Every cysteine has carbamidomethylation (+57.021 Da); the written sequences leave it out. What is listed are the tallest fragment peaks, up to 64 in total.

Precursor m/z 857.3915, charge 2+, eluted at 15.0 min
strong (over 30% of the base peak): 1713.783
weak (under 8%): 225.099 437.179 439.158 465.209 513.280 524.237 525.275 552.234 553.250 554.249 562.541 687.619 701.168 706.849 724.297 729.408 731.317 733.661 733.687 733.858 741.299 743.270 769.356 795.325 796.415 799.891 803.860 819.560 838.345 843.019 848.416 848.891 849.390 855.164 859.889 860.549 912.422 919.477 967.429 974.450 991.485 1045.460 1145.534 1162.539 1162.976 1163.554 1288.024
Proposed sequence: DADHIGDAATASNKDGR - 0.90
Calculated mass: 1712.7714 Da
Precursor mass error: -1.7 ppm
Bonds covered: 8 of 16
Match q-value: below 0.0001
Organism: Caulobacter vibrioides
Measured neutral mass: 1712.768 Da
Order taken from the database: A2-D3, G6-D7, A11-R17
Peak labels: 848.42 y8+, 919.48 y9+, 1162.54 y12+, 706.85 y14++, 799.89 y16++, 439.16 b4+, 552.23 b5+, 724.30 b7+, 795.33 b8+, 967.43 b10+, 1145.53 y12-NH3+, 554.25 b12-H2O++, 848.89 parent-NH3++, 1713.78 parent+

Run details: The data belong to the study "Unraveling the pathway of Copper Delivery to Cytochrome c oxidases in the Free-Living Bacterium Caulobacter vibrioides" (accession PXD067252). The material is from Caulobacter vibrioides NA1000. Conditions of this sample: strain: NA1000; material: whole cells. Enzymatic digestion was performed using trypsin. Acquisition was done on timsTOF Pro.